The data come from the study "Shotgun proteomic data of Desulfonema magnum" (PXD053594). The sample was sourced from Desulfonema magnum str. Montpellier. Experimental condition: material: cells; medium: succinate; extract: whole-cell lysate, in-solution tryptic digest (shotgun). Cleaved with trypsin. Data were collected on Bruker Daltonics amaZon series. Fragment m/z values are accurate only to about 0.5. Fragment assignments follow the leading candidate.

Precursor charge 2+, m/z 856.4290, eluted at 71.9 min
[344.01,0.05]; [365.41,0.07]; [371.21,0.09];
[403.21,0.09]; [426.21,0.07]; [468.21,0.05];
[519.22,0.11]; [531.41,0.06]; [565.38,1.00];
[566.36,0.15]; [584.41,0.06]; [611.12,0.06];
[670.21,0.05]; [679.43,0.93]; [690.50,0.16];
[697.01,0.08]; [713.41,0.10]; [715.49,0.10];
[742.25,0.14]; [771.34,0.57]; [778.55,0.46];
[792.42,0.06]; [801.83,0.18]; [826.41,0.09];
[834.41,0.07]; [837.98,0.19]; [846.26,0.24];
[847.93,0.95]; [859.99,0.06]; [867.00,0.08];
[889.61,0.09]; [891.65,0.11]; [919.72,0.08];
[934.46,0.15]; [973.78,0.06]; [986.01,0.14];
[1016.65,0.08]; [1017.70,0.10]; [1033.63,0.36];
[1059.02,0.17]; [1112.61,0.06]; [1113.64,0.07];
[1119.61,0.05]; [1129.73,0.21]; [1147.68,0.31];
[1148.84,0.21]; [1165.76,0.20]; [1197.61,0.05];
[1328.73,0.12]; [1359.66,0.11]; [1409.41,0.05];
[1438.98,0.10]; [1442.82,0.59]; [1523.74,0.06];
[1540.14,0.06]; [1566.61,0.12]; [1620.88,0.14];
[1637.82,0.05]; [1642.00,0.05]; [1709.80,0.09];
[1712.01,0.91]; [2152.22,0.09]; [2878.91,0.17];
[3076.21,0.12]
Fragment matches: 468.21: y4; 565.38: y5 +P; 679.43: y6 +N; 778.55: y7 +V; 891.65: y8 +L; 1165.76: y11 +GC(+57.02)G; 1328.73: y12 +Y; 1442.82: y13 +N; 771.34: y14^2+ +V; 934.46: b9; 1033.63: b10 +V; 1147.68: b11 +N; 1438.98: b14 +PGH; 1523.74: y14-18; 1016.65: b10-17; 1129.73: b11-18; 1119.61: a11; 847.93: parent-18^2+; 566.36: y5 isotope; 1148.84: b11 isotope
What it could be:
  AVVNYGC(+57.02)GLVNPGHVR, confident, 99%
Modifications: carbamidomethylation on C7
Elemental formula: C74H118N24O21S
Theoretical neutral mass: 1710.8624 Da
Precursor mass error: -11.1 ppm
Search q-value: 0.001
Species: Desulfonema magnum
Observed mass: 1710.843 Da
Order not fixed by the main ion series: A1-V2, G6-G8, G13-H14, V15-R16